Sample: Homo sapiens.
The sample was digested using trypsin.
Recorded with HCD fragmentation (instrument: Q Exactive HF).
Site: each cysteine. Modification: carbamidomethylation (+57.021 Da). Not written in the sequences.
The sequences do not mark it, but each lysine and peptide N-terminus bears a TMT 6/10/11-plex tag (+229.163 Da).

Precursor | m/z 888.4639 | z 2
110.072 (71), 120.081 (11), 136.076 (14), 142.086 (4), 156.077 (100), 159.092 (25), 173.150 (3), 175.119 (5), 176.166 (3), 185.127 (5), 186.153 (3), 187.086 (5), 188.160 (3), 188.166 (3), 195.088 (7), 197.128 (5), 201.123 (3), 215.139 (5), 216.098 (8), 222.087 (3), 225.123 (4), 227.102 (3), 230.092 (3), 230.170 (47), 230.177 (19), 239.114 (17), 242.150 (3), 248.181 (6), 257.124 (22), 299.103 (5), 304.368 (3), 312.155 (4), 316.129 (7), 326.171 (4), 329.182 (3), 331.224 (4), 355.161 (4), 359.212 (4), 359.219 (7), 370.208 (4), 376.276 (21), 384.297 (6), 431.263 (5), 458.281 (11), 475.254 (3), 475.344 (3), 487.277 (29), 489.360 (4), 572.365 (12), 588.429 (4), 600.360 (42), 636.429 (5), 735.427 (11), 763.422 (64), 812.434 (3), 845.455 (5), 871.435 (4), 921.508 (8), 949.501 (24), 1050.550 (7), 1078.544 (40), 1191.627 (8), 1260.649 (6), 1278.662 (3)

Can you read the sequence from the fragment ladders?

For precursor m/z 888.4639 and charge 2+: neutral mass 1774.913 Da.

The y series is read from the C-terminus and starts from water plus a proton (19.018):
y1 156.077: +137.059 = H
y2 257.124: +101.047 = T
y3 370.208: +113.084 = L/I
From the final y ion to the full peptide (MH+): 1405.71 = a gap that this step does not resolve

Starting from a proton (1.007), the b series reads from the N-terminus:
b1 359.212: +358.205 = E with the terminal +229.16
b2 487.277: +128.065 = Q
b3 600.360: +113.083 = L/I
b4 763.422: +163.062 = Y
b5 949.501: +186.079 = W
b6 1078.544: +129.043 = E
b7 1191.627: +113.083 = L/I
b8 1278.662: +87.035 = S

Across the two ladders, b 1278.662 to the complement of y 370.208: 128.06 = Q

For the matched peptide, EQLYWELSQLTH, the calculated mass is 1774.909 Da. The ladders do not distinguish L from I.

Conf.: confident
Marked peaks: 156.077 is y1, 110.072 is H immonium, 763.422 is b4, 230.170 is tag ion, 600.360 is b3, 1078.544 is b6, 487.277 is b2, 159.092 is W immonium, 949.501 is b5, 257.124 is y2, 239.114 is y2-H2O, 136.076 is Y immonium, 572.365 is a3, 735.427 is a4, 1191.627 is b7, 921.508 is a5, 216.098 is int(SQ), 1050.550 is a6, 316.129 is int(WE), 1260.649 is b8-H2O, 197.128 is int(LT-H2O), 215.139 is int(LT), 359.212 is b1, 370.208 is y3, 331.224 is a1, 201.123 is int(LS), 329.182 is int(LSQ), 242.150 is int(QL), 1278.662 is b8